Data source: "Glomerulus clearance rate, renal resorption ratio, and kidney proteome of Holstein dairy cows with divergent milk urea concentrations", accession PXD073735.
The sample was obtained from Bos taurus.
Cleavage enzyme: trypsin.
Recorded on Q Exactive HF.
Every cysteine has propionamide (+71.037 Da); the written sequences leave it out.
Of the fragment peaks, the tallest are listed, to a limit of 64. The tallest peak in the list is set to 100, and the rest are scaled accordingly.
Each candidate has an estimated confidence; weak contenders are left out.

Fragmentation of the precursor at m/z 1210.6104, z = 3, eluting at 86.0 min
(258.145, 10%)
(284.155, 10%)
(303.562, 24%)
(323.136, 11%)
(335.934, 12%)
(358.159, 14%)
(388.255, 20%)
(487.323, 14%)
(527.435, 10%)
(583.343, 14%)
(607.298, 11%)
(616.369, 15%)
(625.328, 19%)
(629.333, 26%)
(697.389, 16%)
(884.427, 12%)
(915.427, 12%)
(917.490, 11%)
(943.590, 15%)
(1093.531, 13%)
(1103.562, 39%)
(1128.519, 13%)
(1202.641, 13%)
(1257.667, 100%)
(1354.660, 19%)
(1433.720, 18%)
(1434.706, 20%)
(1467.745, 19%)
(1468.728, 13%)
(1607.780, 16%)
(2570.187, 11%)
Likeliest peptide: LIEGAVNPGDTCLIIEDVVSSGSSVWETAEVLQK (probable, 90%)
Mods: only the fixed ones
Formula: C158H257N39O56S
Mass error: -2.4 ppm
Share of listed intensity explained: 42%
Organism: Bos taurus
Order not fixed by the main ion series: L1-V6, P8-L13, I15-V19, G22-S24, E27-A29, L32-K34
Ions assigned: y9 1103.562; y3 388.255; b13 1354.660; b14 1467.745; y13 1433.720; b7 697.389; y15 1607.780; y5 616.369; b6 583.343; int. IED 358.159; y4 487.323; y10 1202.641; y8 917.490; y2-NH3 258.145